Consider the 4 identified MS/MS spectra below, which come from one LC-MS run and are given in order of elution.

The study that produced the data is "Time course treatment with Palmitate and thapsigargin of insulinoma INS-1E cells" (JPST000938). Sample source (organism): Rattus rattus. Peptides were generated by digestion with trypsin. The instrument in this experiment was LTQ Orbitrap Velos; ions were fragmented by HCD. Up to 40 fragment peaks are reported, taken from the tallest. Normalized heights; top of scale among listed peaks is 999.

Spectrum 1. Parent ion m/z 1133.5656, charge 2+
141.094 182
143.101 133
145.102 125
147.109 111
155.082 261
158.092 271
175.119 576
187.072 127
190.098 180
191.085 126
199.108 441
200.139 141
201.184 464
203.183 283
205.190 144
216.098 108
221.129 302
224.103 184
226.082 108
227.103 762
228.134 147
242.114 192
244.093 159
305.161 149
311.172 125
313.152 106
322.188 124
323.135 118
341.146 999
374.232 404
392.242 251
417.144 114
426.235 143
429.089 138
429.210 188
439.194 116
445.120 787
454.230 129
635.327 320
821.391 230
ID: (itraq8)-SQDADLPGSSGAPENLTFR
P(correct): 0.90
Mods: an iTRAQ 8-plex tag on the N-terminus | Bonds covered: 5 of 18
Peak annotations: 175.119 = y_1, 635.327 = b_3, 158.092 = y_1-NH3, 392.242 = b_1, 821.391 = b_5, 305.161 = y_2-NH3, 322.188 = y_2

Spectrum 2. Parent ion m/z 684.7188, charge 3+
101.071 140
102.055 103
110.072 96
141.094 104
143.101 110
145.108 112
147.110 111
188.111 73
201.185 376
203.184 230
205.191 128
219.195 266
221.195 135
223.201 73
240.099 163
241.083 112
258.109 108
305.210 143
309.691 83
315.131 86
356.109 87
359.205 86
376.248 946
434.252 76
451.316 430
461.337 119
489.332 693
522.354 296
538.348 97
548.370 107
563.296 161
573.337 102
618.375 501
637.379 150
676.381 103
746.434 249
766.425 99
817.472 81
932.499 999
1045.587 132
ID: (itraq8)-AIEQADLLQEDAK(itraq8)
P(correct): 0.99
Mods: an iTRAQ 8-plex tag on the N-terminus and an iTRAQ 8-plex tag on K13 | Bonds covered: 11 of 12 | From protein: AP complex subunit sigma (Ap1s2, A0A8I5ZVG9)
Peak annotations: 932.499 = b_6, 376.248 = b_1, 489.332 = b_2, 618.375 = b_3, 451.316 = y_1, 522.354 = y_2, 746.434 = b_4, 240.099 = int EQ-H2O, 637.379 = y_3, 305.210 = intact tag, 101.071 = immonium Q, 1045.587 = b_7, 461.337 = a_2, 258.109 = int EQ, 102.055 = immonium E, 766.425 = y_4, 315.131 = int QAD, 817.472 = b_5

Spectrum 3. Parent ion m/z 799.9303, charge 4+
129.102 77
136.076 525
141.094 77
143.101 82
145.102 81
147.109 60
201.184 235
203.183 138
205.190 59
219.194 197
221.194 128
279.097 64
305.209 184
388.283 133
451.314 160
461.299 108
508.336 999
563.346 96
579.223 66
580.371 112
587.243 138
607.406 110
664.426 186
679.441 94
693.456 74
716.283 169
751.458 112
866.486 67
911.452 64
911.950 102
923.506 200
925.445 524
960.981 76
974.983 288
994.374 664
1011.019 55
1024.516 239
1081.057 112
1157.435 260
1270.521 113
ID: (ac)-GTRDDEYDYLFK(itraq8)VVLIGDSGVGK(itraq8)
P(correct): 0.99
Mods: acetylation on the N-terminus, an iTRAQ 8-plex tag on K12 and an iTRAQ 8-plex tag on K23 | Bonds covered: 16 of 22
Peak annotations: 508.336 = y_2, 994.374 = b_8, 136.076 = immonium Y, 925.445 = b_12^2+, 974.983 = b_13^2+, 1157.435 = b_9, 1024.516 = b_14^2+, 923.506 = y_7, 664.426 = y_4, 305.209 = intact tag, 716.283 = b_6, 451.314 = y_1, 587.243 = b_5, 1270.521 = b_10, 580.371 = int FK(itraq8), 751.458 = y_5, 1081.057 = b_15^2+, 607.406 = y_3, 679.441 = int FK(itraq8)V, 693.456 = int LFK(itraq8), 866.486 = y_6, 579.223 = b_9^2+, 279.097 = int YD

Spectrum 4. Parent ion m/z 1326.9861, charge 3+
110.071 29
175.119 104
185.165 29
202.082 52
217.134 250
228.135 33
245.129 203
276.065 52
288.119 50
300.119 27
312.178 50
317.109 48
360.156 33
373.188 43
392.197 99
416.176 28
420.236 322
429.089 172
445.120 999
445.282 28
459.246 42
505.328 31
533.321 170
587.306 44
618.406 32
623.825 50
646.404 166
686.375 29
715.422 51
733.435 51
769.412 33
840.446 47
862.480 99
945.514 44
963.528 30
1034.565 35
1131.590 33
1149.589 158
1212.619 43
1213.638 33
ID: (itraq8)-DLLSETADPFFVLNSDVIC(cam)DFPFQAM(ox)VQFHR
P(correct): 0.90
Mods: an iTRAQ 8-plex tag on the N-terminus, carbamidomethylation on C19 and oxidation on M26 | Bonds covered: 13 of 30 | From protein: Mannose-1-phosphate guanylyltransferase catalytic subunit beta (Gmppb, A6I329)
Peak annotations: 420.236 = b_1, 533.321 = b_2, 646.404 = b_3, 1149.589 = b_8, 175.119 = y_1, 862.480 = b_5, 392.197 = int PFF, 733.435 = b_4, 715.422 = b_4-H2O, 288.119 = int TAD, 312.178 = y_2, 317.109 = int NSD, 840.446 = y_7-CH4SO, 945.514 = b_6-H2O, 587.306 = y_4, 1212.619 = y_10-CH4SO, 373.188 = int VIC(cam), 459.246 = y_3, 1034.565 = b_7, 769.412 = y_6-CH4SO, 1213.638 = y_10-CH4SO isotope, 360.156 = int DPF, 1131.590 = b_8-H2O, 618.406 = a_3, 505.328 = a_2, 963.528 = b_6, 110.071 = immonium H, 686.375 = y_5, 416.176 = int NSDV